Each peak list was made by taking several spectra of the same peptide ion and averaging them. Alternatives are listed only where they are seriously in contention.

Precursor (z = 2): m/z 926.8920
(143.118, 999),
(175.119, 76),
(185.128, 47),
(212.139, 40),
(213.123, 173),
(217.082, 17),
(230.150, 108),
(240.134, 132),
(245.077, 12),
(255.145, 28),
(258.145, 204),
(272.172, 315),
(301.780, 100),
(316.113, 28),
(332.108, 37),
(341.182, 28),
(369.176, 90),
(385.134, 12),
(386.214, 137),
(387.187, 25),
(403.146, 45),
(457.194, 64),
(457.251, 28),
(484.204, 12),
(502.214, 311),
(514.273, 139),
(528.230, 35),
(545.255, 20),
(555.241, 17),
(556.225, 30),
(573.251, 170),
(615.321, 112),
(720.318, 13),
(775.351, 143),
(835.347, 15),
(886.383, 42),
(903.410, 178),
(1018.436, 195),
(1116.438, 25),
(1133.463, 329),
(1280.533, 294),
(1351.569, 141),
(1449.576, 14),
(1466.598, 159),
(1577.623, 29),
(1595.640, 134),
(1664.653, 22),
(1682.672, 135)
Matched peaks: 143.118 -> a1 | 175.119 -> y1 | 217.082 -> SE internal | 230.150 -> a2 | 240.134 -> b2-H2O | 245.077 -> ED internal | 255.145 -> y2-NH3 | 258.145 -> b2 | 272.172 -> y2 | 316.113 -> EDA internal | 332.108 -> SED internal | 369.176 -> b3-H2O | 386.214 -> y3 | 387.187 -> b3 | 403.146 -> SEDA internal | 457.251 -> y4 | 484.204 -> b4-H2O | 502.214 -> b4 | 514.273 -> y5 | 545.255 -> a5 | 555.241 -> b5-H2O | 573.251 -> b5 | 615.321 -> y6 | 720.318 -> b6 | 775.351 -> y7 | 835.347 -> b7 | 886.383 -> y8-NH3 | 903.410 -> y8 | 1018.436 -> y9 | 1116.438 -> y10-NH3 | 1133.463 -> y10 | 1280.533 -> y11 | 1351.569 -> y12 | 1466.598 -> y13 | 1577.623 -> y14-H2O | 1595.640 -> y14 | 1664.653 -> y15-H2O | 1682.672 -> y15
Best candidate: [Carbamidomethyl]-LSEDAFDDQC[Carbamidomethyl]TGANPR (prob. 99%)
Chemical formula: C74H113N23O31S; Matched intensity: 90%; Cleavages seen: 15 of 15; Source protein: Bifunctional aldehyde-alcohol dehydrogenase AdhE (adhE, P0A9Q7); Location: 832-847; Organism: Escherichia coli; Residues whose order the peaks leave open: none

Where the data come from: Taxon: Escherichia coli. Fragmentation | HCD.